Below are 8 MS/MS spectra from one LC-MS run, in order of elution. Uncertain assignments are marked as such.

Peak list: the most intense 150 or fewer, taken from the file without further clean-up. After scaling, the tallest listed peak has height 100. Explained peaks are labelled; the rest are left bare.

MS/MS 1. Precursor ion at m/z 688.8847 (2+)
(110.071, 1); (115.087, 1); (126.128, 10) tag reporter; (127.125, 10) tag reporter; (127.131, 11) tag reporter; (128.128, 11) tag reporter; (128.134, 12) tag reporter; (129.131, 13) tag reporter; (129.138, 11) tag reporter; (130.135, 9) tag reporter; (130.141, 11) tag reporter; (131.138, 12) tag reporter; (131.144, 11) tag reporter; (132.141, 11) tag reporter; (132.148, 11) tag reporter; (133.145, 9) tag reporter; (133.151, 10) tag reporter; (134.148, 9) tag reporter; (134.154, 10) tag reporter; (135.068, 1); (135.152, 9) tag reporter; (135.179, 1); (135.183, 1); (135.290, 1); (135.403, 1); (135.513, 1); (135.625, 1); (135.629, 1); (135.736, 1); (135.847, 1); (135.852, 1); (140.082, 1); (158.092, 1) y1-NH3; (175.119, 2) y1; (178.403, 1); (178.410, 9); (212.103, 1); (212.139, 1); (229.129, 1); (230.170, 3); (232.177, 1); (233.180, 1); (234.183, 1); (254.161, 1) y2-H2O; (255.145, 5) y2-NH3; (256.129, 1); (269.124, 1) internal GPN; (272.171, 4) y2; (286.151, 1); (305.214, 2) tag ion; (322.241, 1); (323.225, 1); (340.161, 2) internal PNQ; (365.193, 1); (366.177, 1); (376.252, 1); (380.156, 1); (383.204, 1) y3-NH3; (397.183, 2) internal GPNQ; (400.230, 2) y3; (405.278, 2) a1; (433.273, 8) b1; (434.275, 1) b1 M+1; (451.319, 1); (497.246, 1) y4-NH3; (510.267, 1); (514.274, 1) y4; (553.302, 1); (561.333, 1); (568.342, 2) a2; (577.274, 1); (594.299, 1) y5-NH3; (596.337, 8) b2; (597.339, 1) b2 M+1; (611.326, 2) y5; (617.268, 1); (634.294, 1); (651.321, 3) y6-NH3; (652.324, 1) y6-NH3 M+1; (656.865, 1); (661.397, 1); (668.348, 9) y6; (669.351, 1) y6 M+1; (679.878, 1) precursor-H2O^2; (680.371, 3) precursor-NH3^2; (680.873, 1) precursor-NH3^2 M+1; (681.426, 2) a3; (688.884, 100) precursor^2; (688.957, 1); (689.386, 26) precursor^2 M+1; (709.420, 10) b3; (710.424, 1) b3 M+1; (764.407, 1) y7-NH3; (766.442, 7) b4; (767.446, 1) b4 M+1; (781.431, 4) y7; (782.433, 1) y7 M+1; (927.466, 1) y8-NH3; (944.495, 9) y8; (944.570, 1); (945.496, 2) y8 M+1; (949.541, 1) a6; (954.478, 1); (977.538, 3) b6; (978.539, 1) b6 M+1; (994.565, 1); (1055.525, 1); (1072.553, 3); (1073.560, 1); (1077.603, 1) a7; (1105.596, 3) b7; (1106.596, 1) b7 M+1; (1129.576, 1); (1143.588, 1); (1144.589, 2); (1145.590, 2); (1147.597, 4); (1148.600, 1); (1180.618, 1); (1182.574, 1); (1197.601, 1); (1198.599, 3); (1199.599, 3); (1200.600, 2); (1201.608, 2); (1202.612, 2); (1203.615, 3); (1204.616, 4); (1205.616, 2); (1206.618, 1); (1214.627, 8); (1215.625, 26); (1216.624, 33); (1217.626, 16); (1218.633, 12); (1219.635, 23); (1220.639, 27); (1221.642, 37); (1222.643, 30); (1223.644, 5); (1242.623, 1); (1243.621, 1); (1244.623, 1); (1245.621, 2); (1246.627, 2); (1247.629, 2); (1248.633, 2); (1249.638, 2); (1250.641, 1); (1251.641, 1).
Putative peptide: [+304.2071]-QYIGPNQPR
Probability: 99%
Also possible: n/a
Modified residues: a TMTpro tag on the N-terminus; Precursor error: +1.1 ppm; Taxon: Homo sapiens; Order not shown by the fragments: none

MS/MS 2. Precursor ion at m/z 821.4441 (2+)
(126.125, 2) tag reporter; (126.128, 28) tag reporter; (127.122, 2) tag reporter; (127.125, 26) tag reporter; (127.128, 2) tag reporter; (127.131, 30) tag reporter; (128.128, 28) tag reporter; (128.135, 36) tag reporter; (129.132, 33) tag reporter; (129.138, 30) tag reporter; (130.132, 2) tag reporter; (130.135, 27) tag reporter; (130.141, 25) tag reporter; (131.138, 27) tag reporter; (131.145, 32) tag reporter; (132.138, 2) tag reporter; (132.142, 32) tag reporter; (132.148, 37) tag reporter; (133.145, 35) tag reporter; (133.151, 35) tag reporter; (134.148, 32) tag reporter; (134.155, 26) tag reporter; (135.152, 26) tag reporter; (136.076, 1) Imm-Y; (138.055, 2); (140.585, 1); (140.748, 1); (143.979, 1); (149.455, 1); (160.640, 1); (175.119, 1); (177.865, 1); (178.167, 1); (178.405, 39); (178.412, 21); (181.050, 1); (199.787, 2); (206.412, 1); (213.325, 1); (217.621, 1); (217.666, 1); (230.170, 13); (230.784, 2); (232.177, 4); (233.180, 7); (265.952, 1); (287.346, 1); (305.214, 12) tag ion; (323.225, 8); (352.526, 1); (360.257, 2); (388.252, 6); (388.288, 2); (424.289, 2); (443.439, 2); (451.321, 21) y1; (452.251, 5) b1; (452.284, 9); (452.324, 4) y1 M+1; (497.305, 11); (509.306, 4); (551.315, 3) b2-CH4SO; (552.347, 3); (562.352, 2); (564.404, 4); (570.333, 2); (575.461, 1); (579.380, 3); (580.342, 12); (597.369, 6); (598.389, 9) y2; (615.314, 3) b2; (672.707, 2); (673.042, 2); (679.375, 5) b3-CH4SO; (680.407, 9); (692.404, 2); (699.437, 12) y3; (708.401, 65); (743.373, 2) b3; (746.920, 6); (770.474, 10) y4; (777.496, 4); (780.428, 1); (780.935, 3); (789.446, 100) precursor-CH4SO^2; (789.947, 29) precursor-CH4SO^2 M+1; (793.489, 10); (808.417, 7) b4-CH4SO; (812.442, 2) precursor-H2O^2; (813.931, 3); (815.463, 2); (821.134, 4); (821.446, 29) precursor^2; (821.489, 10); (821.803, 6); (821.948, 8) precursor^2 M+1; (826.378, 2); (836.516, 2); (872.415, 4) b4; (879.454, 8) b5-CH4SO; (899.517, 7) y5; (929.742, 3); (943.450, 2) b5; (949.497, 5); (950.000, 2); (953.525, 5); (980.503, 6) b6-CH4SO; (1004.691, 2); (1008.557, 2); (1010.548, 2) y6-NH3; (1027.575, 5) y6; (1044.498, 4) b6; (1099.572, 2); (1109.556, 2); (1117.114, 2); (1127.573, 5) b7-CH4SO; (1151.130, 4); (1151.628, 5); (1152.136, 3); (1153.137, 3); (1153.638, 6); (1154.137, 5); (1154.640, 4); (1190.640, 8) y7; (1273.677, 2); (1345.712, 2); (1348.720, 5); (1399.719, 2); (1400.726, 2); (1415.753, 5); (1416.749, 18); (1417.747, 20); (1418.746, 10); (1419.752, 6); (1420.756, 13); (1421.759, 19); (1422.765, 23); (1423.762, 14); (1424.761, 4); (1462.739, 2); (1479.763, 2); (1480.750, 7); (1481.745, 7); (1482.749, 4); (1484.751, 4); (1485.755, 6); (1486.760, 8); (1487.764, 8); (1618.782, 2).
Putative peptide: [+304.2071]-M[+15.9949]YQEATFK[+304.2071]
Probability: 90%
Also possible: n/a
Modified residues: a TMTpro tag on the N-terminus, oxidation on M1 and a TMTpro tag on K8; Precursor error: +0.4 ppm; Taxon: Homo sapiens; Order not shown by the fragments: none

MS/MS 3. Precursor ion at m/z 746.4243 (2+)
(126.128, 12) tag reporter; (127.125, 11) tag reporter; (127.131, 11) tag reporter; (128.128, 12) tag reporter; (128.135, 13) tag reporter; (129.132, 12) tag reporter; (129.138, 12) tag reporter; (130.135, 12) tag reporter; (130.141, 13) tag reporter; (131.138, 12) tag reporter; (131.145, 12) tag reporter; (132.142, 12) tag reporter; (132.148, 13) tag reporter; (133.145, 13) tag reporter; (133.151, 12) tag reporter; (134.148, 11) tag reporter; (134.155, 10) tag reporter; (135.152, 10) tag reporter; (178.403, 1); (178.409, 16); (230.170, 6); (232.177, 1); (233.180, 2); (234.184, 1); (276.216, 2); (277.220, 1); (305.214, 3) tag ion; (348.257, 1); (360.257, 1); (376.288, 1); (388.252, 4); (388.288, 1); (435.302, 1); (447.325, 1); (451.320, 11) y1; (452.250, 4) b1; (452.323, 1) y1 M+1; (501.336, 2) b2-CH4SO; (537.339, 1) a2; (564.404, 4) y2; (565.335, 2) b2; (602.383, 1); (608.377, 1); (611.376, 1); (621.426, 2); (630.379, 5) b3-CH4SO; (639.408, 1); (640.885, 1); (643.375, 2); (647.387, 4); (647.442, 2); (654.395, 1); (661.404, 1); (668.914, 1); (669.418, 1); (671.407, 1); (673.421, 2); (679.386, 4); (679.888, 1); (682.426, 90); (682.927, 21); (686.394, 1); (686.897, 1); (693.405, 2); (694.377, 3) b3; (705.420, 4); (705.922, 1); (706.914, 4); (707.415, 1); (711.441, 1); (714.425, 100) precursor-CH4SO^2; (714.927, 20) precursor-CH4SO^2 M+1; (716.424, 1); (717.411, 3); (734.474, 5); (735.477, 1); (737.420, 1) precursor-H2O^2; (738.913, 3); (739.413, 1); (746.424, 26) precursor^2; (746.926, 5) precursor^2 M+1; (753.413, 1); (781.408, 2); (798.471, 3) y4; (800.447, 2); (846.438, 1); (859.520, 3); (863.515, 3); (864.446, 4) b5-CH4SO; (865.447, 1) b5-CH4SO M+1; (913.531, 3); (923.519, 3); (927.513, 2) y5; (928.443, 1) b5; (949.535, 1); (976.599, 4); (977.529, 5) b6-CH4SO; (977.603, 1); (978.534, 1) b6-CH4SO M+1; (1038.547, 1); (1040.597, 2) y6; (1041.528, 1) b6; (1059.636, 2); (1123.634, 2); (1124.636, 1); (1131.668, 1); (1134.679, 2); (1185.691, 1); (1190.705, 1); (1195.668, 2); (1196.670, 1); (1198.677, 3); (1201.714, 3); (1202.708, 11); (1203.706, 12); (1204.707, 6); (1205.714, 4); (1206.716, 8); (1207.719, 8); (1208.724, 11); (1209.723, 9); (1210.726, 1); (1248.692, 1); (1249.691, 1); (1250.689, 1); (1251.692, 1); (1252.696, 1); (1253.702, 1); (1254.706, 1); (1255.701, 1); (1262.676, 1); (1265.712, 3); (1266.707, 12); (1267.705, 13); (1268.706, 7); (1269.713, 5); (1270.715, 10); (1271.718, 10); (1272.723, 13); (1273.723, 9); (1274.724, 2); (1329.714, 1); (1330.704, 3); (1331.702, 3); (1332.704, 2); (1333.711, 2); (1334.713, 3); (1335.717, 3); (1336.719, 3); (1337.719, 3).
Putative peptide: [+304.2071]-M[+15.9949]LEAM[+31.9898]IK[+304.2071]
Probability: 40%
Also possible: something unlisted [60%]

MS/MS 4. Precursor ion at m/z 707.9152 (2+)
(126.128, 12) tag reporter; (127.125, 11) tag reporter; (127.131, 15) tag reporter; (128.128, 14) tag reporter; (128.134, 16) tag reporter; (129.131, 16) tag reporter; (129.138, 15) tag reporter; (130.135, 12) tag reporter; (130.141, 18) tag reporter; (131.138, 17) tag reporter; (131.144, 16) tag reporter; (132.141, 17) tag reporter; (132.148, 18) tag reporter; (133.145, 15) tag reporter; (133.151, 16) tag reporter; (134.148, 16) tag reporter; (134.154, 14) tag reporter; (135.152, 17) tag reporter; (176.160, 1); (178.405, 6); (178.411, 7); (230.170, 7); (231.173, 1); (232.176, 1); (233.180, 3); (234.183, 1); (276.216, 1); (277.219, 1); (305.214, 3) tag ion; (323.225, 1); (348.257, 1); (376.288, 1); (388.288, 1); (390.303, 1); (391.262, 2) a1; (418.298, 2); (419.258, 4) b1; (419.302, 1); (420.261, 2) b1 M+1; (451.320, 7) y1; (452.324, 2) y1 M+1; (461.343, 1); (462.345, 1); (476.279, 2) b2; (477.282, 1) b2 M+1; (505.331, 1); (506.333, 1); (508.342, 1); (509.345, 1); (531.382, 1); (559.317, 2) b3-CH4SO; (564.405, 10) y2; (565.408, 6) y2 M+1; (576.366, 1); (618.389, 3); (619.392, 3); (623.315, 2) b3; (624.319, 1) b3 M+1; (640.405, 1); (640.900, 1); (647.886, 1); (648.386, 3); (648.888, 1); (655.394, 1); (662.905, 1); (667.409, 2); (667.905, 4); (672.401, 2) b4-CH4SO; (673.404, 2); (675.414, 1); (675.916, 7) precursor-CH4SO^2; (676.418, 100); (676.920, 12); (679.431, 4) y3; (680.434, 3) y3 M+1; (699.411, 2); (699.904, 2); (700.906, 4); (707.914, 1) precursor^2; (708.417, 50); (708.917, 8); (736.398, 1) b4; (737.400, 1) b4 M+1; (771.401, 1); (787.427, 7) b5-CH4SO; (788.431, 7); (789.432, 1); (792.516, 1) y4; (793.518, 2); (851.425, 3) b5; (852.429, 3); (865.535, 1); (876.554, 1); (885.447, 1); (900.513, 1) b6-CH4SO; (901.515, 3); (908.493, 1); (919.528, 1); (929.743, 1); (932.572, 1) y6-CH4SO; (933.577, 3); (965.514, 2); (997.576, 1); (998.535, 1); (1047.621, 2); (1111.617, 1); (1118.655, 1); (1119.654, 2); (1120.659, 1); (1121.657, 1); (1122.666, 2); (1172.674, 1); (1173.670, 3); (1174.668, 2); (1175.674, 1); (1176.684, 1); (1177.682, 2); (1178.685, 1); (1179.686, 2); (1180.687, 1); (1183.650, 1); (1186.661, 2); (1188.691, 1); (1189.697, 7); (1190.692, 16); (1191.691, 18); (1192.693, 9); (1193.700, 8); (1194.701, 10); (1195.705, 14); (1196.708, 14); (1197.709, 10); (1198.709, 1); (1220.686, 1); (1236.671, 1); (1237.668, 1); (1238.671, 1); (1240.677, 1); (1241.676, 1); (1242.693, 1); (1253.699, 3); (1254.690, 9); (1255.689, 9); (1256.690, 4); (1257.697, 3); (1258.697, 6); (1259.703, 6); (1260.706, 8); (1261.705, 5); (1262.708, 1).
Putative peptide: [+304.2071]-NGM[+15.9949]IDLK[+304.2071]
Probability: 85%
Also possible: something unlisted [15%]
Modified residues: a TMTpro tag on the N-terminus, oxidation on M3 and a TMTpro tag on K7; Precursor error: +0.8 ppm; Taxon: Homo sapiens; Order not shown by the fragments: none

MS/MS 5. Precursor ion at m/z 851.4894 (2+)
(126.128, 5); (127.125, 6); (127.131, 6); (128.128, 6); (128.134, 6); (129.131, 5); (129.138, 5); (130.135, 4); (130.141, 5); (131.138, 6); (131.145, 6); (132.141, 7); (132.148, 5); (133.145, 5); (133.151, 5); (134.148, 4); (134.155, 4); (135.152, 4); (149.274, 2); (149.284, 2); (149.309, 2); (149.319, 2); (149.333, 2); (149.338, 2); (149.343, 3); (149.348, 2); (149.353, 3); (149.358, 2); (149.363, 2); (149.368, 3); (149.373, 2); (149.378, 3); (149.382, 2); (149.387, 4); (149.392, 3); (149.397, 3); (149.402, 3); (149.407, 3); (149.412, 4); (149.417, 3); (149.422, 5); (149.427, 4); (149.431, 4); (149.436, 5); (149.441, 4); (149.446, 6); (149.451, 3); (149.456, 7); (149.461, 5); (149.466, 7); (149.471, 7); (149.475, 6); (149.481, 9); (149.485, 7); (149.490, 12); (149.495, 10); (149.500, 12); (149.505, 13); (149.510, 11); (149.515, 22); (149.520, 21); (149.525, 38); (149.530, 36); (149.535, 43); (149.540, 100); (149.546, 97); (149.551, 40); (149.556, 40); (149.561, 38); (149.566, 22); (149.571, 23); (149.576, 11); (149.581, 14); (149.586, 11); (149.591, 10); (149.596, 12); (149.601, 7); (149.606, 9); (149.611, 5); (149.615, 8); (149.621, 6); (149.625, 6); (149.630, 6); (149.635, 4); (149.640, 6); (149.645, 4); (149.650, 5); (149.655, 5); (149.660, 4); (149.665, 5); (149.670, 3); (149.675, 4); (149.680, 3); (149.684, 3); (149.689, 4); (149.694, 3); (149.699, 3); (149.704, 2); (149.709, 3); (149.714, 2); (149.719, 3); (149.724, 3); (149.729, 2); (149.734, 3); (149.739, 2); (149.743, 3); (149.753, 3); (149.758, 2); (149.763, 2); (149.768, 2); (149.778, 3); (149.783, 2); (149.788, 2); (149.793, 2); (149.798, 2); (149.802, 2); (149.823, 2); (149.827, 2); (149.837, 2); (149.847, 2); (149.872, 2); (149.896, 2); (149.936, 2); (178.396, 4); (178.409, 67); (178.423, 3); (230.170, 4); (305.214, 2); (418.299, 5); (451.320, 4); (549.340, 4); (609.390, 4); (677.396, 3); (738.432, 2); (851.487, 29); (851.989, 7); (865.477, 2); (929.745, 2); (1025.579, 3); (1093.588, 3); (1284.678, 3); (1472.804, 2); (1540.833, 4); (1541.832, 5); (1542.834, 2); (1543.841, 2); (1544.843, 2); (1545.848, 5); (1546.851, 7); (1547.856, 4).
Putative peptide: none found

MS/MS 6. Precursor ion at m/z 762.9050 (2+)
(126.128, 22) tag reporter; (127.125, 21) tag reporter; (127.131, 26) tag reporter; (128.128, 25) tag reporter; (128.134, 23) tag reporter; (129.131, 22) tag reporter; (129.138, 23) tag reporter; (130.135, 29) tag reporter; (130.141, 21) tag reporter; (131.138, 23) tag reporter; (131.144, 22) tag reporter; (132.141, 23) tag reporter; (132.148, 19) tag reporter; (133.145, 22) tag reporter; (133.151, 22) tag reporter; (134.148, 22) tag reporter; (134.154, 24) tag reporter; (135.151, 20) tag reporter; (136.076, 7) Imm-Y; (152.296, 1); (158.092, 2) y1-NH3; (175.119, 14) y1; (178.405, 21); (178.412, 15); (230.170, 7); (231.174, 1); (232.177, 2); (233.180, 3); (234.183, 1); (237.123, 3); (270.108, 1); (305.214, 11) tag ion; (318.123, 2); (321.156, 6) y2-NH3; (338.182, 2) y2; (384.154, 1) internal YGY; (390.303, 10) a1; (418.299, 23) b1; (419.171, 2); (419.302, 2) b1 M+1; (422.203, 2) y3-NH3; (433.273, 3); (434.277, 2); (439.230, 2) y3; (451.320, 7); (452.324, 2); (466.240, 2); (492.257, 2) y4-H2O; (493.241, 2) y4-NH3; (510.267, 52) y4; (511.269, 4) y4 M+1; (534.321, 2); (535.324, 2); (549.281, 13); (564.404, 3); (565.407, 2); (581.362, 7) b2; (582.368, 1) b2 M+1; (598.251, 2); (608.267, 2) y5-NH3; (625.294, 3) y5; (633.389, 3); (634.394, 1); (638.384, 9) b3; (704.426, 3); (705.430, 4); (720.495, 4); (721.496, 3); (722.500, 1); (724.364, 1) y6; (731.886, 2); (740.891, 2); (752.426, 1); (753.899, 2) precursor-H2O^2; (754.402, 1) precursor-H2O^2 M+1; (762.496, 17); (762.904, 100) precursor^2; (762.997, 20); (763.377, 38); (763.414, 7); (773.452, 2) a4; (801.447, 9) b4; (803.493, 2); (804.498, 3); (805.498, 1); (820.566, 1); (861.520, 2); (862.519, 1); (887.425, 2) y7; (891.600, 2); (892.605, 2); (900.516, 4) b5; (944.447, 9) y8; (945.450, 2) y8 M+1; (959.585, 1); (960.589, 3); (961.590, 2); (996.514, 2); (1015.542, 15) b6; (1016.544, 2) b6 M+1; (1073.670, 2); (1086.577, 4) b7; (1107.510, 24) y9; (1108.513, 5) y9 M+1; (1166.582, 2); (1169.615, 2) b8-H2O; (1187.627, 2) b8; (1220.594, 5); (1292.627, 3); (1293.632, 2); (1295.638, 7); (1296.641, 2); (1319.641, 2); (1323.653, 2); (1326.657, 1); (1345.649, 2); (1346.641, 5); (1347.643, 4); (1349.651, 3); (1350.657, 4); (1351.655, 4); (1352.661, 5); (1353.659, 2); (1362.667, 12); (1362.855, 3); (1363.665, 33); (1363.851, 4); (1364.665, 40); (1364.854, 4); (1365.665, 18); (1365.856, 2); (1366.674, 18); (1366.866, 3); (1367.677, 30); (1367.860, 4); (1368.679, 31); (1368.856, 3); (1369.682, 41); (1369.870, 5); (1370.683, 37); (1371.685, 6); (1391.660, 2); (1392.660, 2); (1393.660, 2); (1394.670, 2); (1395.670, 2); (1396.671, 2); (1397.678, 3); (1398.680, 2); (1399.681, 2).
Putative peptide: [+304.2071]-IYGYVDATYR
Probability: 99%
Also possible: n/a
Modified residues: a TMTpro tag on the N-terminus; Precursor error: +0.6 ppm; Taxon: Homo sapiens; Order not shown by the fragments: none

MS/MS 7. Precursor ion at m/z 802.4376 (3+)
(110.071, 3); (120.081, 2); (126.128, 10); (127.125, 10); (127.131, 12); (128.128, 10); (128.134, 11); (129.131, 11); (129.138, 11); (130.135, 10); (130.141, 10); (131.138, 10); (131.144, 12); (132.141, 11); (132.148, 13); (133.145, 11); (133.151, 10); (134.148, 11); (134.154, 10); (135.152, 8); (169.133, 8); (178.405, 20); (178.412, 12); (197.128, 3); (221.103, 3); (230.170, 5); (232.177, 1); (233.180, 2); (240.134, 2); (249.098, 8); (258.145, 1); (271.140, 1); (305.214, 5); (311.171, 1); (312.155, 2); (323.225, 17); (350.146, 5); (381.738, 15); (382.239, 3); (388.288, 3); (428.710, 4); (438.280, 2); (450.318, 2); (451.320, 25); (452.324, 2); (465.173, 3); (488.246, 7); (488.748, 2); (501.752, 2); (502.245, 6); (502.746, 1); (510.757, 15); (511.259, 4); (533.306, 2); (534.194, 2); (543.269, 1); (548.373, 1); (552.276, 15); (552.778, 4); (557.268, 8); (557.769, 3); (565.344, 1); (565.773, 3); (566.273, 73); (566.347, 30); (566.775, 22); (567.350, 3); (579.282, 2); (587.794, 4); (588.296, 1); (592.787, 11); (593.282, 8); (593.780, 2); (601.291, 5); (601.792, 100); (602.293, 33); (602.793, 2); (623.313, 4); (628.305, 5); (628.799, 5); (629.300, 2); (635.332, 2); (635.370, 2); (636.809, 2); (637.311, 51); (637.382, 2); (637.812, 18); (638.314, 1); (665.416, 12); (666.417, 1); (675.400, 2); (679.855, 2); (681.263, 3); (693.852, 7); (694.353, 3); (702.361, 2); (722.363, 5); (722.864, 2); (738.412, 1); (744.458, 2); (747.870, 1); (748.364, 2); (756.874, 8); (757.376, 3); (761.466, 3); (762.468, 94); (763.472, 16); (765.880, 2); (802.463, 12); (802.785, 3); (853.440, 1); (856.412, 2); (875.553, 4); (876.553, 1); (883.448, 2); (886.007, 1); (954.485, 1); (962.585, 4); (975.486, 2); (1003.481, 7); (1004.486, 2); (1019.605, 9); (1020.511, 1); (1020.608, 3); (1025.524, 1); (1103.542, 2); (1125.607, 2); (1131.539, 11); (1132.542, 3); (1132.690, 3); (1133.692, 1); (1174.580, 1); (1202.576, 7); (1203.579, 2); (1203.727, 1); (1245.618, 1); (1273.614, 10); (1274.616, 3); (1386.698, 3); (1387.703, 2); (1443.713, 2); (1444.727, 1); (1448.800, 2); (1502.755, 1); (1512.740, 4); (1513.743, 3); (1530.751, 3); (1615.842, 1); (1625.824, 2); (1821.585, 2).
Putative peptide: unknown

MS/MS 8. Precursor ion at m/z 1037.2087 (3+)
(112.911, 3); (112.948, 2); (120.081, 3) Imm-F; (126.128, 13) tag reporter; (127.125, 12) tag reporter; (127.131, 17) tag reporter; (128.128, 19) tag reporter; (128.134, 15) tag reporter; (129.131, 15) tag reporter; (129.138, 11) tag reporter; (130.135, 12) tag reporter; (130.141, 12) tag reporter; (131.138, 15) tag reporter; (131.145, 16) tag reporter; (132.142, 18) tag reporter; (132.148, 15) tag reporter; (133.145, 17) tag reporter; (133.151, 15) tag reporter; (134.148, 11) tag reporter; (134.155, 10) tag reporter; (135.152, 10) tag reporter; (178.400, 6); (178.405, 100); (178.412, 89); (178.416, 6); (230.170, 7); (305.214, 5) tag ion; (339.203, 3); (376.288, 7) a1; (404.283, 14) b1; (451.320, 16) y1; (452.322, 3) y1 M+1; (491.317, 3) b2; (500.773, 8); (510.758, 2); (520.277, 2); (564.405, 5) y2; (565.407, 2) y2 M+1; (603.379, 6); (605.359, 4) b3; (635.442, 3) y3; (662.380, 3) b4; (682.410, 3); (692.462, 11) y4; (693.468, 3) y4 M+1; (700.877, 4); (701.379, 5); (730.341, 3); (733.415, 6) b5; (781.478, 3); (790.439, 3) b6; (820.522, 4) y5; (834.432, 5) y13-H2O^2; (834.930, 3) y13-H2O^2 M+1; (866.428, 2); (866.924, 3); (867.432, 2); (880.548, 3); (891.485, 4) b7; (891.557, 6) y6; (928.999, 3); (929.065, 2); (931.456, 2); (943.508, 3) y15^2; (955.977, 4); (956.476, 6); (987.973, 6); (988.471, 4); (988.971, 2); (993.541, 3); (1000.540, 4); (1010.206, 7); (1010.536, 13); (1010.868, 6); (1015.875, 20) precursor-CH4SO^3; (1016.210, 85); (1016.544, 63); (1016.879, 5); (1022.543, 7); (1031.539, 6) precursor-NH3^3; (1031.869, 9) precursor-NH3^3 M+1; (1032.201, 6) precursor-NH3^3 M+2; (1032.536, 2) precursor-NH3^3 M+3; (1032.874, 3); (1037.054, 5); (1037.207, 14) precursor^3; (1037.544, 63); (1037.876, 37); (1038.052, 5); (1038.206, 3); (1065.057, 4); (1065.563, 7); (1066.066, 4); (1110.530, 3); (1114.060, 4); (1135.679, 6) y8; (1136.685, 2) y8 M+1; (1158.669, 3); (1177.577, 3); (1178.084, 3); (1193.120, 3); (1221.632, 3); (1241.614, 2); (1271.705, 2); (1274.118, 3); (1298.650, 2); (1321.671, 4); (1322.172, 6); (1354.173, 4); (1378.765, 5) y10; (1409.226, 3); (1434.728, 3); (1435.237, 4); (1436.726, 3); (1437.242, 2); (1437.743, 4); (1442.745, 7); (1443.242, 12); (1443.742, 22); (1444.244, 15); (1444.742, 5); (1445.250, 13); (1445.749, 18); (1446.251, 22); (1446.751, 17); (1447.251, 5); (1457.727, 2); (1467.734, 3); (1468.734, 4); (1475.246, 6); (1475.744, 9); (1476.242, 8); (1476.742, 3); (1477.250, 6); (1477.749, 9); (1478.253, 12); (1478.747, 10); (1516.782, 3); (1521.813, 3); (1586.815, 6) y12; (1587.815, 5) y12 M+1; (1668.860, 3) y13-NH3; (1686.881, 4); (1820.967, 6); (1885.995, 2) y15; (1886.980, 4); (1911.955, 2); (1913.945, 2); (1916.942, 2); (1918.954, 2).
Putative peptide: [+304.2071]-VSNGAGTM[+15.9949]SVSLVADENPFAQGALK[+304.2071] plus a sodium ion in place of a proton (+21.982 Da), site not determined
Probability: 90%
Also possible: n/a
Taxon: Homo sapiens

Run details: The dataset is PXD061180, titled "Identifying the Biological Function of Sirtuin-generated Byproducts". This one is from Homo sapiens. The peptides result from digestion with trypsin. The instrument was Orbitrap Fusion Lumos, and the fragmentation method was HCD.